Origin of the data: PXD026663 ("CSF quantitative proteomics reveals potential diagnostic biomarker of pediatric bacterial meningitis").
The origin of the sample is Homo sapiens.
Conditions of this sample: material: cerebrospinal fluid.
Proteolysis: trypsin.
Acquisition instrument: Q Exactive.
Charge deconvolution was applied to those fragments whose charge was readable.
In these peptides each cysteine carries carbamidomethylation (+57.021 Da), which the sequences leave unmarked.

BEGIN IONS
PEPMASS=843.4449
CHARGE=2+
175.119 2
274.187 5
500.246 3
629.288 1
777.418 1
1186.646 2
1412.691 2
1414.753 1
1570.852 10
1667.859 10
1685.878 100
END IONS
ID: DRLDEVKEQVAEVR
Assignment confidence: good, 90%
Other contenders: none
Formula: C70H120N22O26
Mass error: +0.5 ppm
Matched intensity: 93%
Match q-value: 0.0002
From protein: Apolipoprotein E (APOE, P02649)
Organism: Homo sapiens
Residues the ladder does not order: L3-D4, V6-E12
Peak labels:
ion	m/z
y1	175.119
y2	274.187
y10	1186.646
y12	1414.753
y13	1570.852
b4	500.246
b5	629.288
b12	1412.691
y13-NH3^2	777.418
parent	1685.878